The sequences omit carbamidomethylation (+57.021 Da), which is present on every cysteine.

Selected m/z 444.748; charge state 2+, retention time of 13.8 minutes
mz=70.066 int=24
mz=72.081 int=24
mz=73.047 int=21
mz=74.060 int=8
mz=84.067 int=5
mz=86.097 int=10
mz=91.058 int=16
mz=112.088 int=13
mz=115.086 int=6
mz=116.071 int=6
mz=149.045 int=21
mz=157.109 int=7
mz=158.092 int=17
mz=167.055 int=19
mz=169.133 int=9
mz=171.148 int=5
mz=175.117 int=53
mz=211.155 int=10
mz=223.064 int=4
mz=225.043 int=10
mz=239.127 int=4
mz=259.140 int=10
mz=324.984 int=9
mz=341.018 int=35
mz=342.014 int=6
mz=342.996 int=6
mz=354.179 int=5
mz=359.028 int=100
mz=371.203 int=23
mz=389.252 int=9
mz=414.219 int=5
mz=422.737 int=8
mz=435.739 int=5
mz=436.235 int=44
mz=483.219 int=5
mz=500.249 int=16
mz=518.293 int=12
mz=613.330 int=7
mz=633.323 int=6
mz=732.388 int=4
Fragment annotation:
y1+: 175.117
p-NH3++: 436.235
imm. V: 72.081
b3+: 371.203
y1-NH3+: 158.092
b4+: 500.249
imm. R-NH3: 112.088
y4+: 518.293
y2-NH3+: 259.140
imm. L/I: 86.097
y3+: 389.252
imm. T: 74.060
y1-H2O+: 157.109
b5+: 613.330
y5+: 633.323
p-H2O++: 435.739
b4-NH3+: 483.219
b3-NH3+: 354.179
y6+: 732.388
Leading candidate: RVDELTR [0.99]
Explained intensity: 46%
Bonds covered: 6 of 6
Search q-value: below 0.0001
Taxon: Streptococcus pneumoniae
Precursor neutral mass: 887.481 Da
Residues the ladder does not order: none

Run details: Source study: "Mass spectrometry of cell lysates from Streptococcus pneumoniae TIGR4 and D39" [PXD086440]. Organisms in this study: Streptococcus pneumoniae TIGR4 and Streptococcus pneumoniae D39. Recorded for this sample: strain: TIGR4; genotype: wild type; material: cell lysate; extract: size-exclusion fractions 4-5, >10 kDa, SDS-PAGE band. The proteins were cleaved with trypsin. Which instrument? Q Exactive HF.